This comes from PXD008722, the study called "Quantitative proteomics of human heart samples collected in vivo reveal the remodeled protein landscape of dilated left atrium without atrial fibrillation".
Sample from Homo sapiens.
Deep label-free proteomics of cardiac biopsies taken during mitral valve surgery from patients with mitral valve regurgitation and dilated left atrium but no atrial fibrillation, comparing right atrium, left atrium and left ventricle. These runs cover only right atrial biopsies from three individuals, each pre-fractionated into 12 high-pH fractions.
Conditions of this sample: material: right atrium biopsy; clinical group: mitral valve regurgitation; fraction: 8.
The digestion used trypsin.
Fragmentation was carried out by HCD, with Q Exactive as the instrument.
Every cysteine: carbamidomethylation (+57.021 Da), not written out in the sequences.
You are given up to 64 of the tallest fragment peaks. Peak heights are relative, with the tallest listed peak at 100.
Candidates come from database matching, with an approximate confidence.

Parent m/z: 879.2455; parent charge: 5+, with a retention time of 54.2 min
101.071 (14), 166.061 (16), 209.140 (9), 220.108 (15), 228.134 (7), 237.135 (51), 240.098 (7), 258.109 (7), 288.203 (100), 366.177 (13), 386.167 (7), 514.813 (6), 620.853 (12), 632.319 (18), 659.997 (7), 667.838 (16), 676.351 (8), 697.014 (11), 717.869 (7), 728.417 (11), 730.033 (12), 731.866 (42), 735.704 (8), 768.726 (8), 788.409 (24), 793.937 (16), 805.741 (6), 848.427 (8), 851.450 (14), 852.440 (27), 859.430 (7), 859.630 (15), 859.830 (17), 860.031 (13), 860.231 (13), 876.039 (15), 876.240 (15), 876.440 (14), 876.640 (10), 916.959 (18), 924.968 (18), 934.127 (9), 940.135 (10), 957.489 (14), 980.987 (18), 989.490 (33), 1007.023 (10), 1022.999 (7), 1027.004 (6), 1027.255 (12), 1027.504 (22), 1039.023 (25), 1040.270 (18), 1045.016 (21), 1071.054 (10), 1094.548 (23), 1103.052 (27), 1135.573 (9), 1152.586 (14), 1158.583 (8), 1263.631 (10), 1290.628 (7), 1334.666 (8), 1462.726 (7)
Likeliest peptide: VHEEEIRELQAQLQEQQVQVEM(+15.99)DMSKPDLTAALRDIR
Chance of being right: 98%
Theoretical neutral mass: 4391.1849 Da; Error: +1.4 ppm; Intensity explained: 79%; Cleavages seen: 22 of 36; Protein match: Desmin (DES, P17661); Neutral mass: 4391.191 Da; Order not shown by the fragments: E4-L9, S25-K26, P27-D28, L29-D35, I36-R37
Assignments: y2+ +IR (288.203); y9++ (514.813); y11++ +PD (620.853); y13++ +SK (728.417); y14++ +M (793.937); y15++ +D (851.450); y16++ +M(+15.99) (924.968); y17++ +E (989.490); y17+++ (659.997); y18++ +V (1039.023); y19++ +Q (1103.052); y19+++ (735.704); y20++ +V (1152.586); y20+++ (768.726); y36^5 (859.430); b2+ +VH (237.135); b3+ +E (366.177); b9+ (1135.573); b10+ +Q (1263.631); b10++ (632.319); b11+ +A (1334.666); b11++ (667.838); b12+ +Q (1462.726); b12++ (731.866); b13++ +L (788.409); b14++ +Q (852.440); b15++ +E (916.959); b16++ +Q (980.987); b17++ +Q (1045.016); b17+++ (697.014); b18++ +V (1094.548); b18+++ (730.033); b19++ +Q (1158.583); b20+++ +V (805.741); y17-CH4SO++ (957.489); y18-CH4SO++ (1007.023); y19-CH4SO++ (1071.054); a2+ (209.140); int(QV) (228.134); int(QE-H2O) (240.098); int(QE) (258.109); int(QEQ) (386.167); immonium Q (101.071); y36^5 iso1 (859.630); y36^5 iso2 (859.830); y36^5 iso3 (860.031)